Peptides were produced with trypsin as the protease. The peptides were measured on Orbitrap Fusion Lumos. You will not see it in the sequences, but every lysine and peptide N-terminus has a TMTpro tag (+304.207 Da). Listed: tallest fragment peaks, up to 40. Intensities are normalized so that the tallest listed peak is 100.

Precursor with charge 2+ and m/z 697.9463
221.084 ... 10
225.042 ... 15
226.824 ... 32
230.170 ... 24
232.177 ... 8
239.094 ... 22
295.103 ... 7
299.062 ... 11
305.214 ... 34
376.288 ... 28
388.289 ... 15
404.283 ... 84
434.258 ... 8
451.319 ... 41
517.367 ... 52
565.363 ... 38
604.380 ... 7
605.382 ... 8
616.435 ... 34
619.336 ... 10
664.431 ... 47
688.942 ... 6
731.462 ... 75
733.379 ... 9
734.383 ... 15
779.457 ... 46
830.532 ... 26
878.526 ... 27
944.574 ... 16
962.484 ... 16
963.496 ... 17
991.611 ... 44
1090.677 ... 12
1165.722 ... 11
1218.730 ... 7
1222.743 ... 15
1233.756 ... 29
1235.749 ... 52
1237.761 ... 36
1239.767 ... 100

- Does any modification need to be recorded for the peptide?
  No reportable modification.

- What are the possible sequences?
  VLVDVNK [99%]

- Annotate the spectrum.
  intact tag (305.214), a1 (376.288), b1 (404.283), y1 (451.319), b2 (517.367), y2 (565.363), b3 (616.435), y3 (664.431), precursor-H2O++ (688.942), b4 (731.462), y4 (779.457), b5 (830.532), y5 (878.526), b6 (944.574), y6 (991.611)